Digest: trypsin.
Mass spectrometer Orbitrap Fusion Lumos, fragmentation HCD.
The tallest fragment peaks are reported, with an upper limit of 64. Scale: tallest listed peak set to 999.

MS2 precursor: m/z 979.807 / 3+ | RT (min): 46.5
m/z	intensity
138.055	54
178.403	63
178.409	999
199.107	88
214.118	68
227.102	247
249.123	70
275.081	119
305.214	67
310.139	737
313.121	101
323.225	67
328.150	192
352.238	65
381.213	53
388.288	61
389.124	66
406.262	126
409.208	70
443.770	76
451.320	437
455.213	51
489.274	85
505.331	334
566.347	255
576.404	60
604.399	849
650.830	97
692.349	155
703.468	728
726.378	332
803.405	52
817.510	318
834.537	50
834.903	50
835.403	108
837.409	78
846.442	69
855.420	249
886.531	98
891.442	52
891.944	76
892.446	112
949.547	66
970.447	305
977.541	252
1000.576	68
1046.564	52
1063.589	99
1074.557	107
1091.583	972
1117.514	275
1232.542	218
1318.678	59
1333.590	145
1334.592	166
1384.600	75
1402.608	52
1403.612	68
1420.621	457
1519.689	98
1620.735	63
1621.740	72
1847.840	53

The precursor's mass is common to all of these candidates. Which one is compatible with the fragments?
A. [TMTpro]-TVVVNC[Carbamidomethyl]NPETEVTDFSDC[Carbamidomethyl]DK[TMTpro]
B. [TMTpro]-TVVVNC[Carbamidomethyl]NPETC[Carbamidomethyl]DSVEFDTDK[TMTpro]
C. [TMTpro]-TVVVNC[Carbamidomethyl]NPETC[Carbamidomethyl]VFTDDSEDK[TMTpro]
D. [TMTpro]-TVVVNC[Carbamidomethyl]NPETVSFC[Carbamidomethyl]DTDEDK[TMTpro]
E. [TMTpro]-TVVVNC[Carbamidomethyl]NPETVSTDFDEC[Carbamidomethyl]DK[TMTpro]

E
Compare the matched b and y ions: 12 for A, 11 for B, 11 for C, 13 for D and 18 for E.

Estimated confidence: 99%
Peak identities:
b_7: 1091.58
b_3: 604.40
internal-PET-H2O: 310.14
b_4: 703.47
y_9: 1420.62
y_1: 451.32
b_2: 505.33
y_3: 726.38
b_5: 817.51
y_5: 970.45
y_6: 1117.51
y_2: 566.35
b_6: 977.54
y_4: 855.42
internal-PE: 227.10
y_7: 1232.54
internal-PET: 328.15
y_8 13C: 1334.59
y_8: 1333.59
b_1: 406.26
internal-NC[Carbamidomethyl]: 275.08
b_7-NH3: 1074.56
a_7: 1063.59
y_10: 1519.69
internal-PE-CO: 199.11
y_4-H2O: 837.41
y_11 13C: 1621.74
internal-VN: 214.12
y_9-H2O 13C: 1403.61
whole tag: 305.21
internal-NC[Carbamidomethyl]N: 389.12
a_6: 949.55
y_11: 1620.74
a_3: 576.40
y_9-H2O: 1402.61